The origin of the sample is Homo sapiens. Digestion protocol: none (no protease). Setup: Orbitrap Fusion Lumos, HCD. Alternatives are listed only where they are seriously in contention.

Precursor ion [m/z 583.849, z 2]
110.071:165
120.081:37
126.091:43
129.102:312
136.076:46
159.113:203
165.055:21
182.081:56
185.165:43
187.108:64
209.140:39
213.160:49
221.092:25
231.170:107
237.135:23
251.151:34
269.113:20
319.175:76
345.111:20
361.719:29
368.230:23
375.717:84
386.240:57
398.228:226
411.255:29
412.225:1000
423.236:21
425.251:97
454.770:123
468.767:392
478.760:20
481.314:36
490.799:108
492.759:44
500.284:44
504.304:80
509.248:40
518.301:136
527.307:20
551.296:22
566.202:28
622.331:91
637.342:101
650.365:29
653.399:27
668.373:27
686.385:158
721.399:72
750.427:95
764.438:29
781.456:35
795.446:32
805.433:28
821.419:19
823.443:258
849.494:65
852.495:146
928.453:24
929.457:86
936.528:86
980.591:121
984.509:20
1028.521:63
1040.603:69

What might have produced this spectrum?
SVKAQTAHIVL, confident, 99%

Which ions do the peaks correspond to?
231.170  y2
481.314  y4
653.399  y6
781.456  y7
852.495  y8
980.591  y9
490.799  y9++
187.108  b2
386.240  b4
686.385  b7
823.443  b8
412.225  b8++
936.528  b9
468.767  b9++
518.301  b10++
213.160  y2-H2O
764.438  y7-NH3
368.230  b4-H2O
668.373  b7-H2O
805.433  b8-H2O
159.113  a2
795.446  a8
251.151  internal HI
423.236  internal TAHI
110.071  immonium H

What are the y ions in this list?
y2, y4, y6, y7, y8 and y9.

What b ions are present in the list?
b2, b4, b7, b8, b9 and b10.